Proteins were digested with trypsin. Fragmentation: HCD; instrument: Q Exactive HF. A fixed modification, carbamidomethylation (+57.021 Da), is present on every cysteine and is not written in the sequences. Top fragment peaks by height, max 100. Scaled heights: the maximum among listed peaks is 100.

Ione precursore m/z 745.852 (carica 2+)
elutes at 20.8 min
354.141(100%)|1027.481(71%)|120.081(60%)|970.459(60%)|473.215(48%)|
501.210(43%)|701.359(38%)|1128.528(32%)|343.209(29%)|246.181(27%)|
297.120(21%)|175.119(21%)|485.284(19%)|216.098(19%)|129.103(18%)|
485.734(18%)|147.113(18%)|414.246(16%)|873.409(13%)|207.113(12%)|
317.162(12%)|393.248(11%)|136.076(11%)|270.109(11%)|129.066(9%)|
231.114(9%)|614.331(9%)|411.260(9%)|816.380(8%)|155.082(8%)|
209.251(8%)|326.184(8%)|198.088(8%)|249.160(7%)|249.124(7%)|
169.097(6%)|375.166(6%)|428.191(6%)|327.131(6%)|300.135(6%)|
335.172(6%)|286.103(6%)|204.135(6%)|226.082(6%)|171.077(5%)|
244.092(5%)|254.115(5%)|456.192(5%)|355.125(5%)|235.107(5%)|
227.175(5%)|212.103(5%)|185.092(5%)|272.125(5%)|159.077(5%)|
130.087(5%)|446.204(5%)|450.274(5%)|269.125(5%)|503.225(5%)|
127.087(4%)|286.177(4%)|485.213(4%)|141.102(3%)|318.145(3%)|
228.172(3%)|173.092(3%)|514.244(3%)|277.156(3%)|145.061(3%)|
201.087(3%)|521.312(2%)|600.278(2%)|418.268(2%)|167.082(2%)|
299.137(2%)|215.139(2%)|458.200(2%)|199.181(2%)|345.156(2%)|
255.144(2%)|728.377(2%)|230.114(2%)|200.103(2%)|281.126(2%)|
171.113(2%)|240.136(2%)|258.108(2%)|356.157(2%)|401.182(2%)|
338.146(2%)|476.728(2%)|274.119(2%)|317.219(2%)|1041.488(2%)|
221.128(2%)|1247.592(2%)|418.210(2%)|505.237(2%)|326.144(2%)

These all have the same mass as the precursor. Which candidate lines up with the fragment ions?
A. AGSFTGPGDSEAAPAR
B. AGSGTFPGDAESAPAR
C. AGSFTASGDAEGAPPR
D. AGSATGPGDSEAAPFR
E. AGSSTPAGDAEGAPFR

Pick A, AGSFTGPGDSEAAPAR. Matching b and y ions: 15 for A, 10 for B, 6 for C, 3 for D and 3 for E.

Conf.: 0.99
Peaks accounted for: y1 175.119; y3 343.209; y4 414.246; y5 485.284; y6 614.331; y7 701.359; y8 816.380; y9 873.409; y10 970.459; y10²⁺ 485.734; y11 1027.481; y11²⁺ 514.244; y12 1128.528; b2 129.066; b3 216.098; y3-NH3 326.184; y10-H2O²⁺ 476.728; y11-H2O²⁺ 505.237; b3-H2O 198.088; b4-H2O 345.156; b5-H2O 446.204; b6-H2O 503.225; b7-H2O 600.278; int GP-CO 127.087; int AP-CO 141.102; int GS 145.061; int GP 155.082; int TG 159.077; int AP 169.097; int EA-CO 173.092; int EA 201.087; int SF-CO 207.113; int GPG 212.103; int FT-CO 221.128; int FT-H2O 231.114; int SF 235.107; int AAP 240.136; int FT 249.124; int EAA-H2O 254.115; int PGD 270.109; int EAA 272.125; int GPGD 327.131; imm F 120.081